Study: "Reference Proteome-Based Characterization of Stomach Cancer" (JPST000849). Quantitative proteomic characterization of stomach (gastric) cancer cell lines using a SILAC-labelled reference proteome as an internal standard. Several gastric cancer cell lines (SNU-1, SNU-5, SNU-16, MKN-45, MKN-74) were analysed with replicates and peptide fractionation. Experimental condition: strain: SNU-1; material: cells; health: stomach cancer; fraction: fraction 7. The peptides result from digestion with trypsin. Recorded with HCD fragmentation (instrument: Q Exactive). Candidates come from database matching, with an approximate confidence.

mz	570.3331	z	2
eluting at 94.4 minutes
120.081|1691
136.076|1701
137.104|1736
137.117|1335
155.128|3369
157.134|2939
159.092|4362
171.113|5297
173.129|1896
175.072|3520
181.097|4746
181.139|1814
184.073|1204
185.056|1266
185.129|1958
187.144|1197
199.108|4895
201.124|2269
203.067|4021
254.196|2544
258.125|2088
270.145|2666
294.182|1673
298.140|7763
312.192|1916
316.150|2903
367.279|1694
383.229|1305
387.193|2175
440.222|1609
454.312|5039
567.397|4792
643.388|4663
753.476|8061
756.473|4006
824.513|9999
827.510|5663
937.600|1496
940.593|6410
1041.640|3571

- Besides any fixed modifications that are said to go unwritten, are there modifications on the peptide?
  Yes. To report: a heavy SILAC label on K10.

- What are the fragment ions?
  y1 155.128, y2 254.196, y3 367.279, y4 454.312, y5 567.397, y6 753.476, y7 824.513, y8 937.600, b2 203.067, b3 316.150, b4 387.193, y1-18 137.117, b2-18 185.056, b3-18 298.140, a2 175.072, internal LA-28 157.134, internal SL-28 173.129, internal LA 185.129, internal SL 201.124, internal AW 258.125, imm. W 159.092

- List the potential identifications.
  1. DSLAWLSLVK[Label:13C(6)15N(2)]: 0.99